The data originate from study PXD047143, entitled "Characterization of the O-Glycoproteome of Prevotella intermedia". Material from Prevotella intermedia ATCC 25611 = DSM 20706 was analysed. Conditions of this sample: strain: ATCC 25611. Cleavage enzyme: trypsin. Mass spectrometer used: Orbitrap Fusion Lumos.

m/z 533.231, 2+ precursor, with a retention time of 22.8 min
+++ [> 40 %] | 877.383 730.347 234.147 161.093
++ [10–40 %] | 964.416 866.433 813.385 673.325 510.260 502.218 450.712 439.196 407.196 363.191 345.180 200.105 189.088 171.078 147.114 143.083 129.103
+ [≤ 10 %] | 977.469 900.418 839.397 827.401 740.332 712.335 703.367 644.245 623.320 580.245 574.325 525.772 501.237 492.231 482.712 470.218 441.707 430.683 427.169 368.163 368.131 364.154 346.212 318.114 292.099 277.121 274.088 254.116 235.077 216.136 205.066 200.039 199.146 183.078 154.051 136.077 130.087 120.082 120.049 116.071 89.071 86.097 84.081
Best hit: TSM(ox)GYFESK
Certainty: secure, 99%
Calculated monoisotopic mass: 1064.4485 Da; Share of listed intensity explained: 77%; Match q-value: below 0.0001
Marked peaks: 84.08: immonium K-NH3, 120.08: immonium F, 129.10: y1-H2O, 130.09: y1-NH3, 136.08: immonium Y, 147.11: y1, 161.09: a2, 171.08: b2-H2O, 189.09: b2, 205.07: internal M(ox)G, 216.14: y2-H2O, 234.15: y2, 235.08: internal SM(ox), 274.09: internal SM(ox)G-H2O, 277.12: internal FE, 292.10: internal SM(ox)G, 318.11: b3-H2O, 345.18: y3-H2O, 363.19: y3, 364.15: internal FES, 368.13: internal M(ox)GY, 368.16: internal GYF, 407.20: y7-CH4SO^2, 430.68: y7-NH3^2, 439.20: y7^2, 450.71: y8-CH4SO^2, 482.71: y8^2, 501.24: p-CH4SO^2, 510.26: y4, 673.33: y5, 712.34: y6-H2O, 730.35: y6, 813.39: y7-CH4SO, 877.38: y7, 900.42: y8-CH4SO, 964.42: y8
Another precursor seems to contribute: AQYEDIAQK, charge 2, m/z 533.26; its peaks: 200.11: b2, 346.21: y3, 574.33: y5, 703.37: y6, 866.43: y7